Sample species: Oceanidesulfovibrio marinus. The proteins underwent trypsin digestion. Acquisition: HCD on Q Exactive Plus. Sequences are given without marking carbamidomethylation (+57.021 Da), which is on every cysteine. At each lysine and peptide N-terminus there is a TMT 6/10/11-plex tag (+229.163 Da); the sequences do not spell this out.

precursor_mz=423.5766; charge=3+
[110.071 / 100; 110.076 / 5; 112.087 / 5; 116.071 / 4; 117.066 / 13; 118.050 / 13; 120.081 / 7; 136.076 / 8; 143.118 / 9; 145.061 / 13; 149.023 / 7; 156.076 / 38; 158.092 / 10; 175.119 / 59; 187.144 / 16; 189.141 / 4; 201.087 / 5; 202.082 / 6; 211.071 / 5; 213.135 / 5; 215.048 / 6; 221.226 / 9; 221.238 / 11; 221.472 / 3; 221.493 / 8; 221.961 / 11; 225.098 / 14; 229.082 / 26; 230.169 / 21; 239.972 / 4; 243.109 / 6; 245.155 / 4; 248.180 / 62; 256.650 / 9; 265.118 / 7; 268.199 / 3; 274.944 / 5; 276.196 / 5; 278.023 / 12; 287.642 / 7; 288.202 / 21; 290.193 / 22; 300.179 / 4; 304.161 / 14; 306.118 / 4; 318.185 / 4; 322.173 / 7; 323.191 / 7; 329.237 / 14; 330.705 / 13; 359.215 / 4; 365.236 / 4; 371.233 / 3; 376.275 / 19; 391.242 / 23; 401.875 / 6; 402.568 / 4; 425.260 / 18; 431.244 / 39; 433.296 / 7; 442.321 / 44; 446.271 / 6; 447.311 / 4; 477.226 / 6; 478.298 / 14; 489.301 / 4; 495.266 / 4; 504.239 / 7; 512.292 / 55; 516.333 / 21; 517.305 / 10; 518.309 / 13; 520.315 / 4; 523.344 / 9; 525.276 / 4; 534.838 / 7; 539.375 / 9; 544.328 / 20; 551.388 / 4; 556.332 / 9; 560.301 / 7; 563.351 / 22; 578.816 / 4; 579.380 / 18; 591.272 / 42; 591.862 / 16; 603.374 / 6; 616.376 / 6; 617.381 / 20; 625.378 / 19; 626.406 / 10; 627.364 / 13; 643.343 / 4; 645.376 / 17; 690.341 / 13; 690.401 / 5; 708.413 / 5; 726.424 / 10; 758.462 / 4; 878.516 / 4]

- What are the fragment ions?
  {"110.071": "imm(H)", "112.087": "imm(R-NH3)", "158.092": "y1-NH3", "175.119": "y1", "230.169": "whole tag", "290.193": "b3^2", "304.161": "y2", "329.237": "b1", "442.321": "b2", "504.239": "y4", "551.388": "a3", "579.380": "b3", "591.272": "y5", "690.341": "y6"}

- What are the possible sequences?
  VIHVSAEER 99%
Probable co-eluting peptide: SGGITISHLR [z=3] - y2 288.202, y3 425.260, b3 431.244, y4 512.292, b4 544.328, y5 625.378, b5 645.376, y6 726.424, b6 758.462